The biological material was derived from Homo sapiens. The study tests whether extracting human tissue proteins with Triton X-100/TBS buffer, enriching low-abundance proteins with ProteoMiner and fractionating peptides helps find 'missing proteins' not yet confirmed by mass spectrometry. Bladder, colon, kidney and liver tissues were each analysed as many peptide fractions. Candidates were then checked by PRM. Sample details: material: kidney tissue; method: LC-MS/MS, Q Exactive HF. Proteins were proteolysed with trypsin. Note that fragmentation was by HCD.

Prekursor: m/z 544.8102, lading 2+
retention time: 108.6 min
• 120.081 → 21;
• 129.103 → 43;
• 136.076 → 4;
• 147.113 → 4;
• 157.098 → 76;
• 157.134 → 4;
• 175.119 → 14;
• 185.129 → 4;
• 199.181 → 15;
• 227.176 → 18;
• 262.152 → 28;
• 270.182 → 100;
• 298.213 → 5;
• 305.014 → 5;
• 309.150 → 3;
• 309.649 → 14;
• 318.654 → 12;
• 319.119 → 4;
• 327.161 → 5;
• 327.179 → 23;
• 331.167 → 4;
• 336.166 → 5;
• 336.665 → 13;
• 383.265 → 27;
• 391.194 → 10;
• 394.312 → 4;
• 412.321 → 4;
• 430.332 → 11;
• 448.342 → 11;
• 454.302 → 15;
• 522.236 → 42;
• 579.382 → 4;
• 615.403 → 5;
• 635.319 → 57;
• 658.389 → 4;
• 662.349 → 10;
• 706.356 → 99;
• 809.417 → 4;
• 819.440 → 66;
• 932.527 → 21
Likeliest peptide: [+43.0058]-LLLALMESR - favoured, 70%; alternatively [+43.0058]-LLLAIMESR - outside chance, 30%
The sequence fits with Ile and with Leu.
Observed mass: 1087.606 Da
Ion assignments (first sequence):
m/z 129.10: a1
m/z 157.10: b1
m/z 157.13: internal-LA-CO
m/z 175.12: y1
m/z 185.13: internal-LA
m/z 199.18: internal-LL-CO
m/z 227.18: internal-LL
m/z 262.15: y2
m/z 270.18: b2
m/z 298.21: internal-LLA
m/z 309.65: y5-NH3++
m/z 383.27: b3
m/z 391.19: y3
m/z 454.30: b4
m/z 522.24: y4
m/z 635.32: y5
m/z 706.36: y6
m/z 819.44: y7
m/z 932.53: y8